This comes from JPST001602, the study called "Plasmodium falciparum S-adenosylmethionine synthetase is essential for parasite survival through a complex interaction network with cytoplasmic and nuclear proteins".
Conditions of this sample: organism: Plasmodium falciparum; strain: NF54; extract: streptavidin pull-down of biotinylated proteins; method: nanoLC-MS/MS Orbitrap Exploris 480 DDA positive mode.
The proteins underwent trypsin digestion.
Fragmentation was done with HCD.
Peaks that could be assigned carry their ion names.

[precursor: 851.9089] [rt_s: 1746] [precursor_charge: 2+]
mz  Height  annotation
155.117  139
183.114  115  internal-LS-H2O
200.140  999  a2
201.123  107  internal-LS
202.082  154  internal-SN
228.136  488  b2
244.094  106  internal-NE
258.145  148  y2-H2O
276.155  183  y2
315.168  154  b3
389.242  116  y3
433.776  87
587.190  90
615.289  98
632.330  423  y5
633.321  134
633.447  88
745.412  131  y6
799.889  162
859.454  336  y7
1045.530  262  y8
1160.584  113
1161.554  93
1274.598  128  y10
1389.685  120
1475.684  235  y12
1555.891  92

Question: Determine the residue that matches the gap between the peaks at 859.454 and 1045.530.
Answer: That is a gap of 186.076, so it matches tryptophan (W) (residue mass 186.079).

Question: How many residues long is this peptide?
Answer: Residues: 14.

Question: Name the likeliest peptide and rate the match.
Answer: NLSNNDWNINEIEK
Est. probability: 99%
Other candidates: -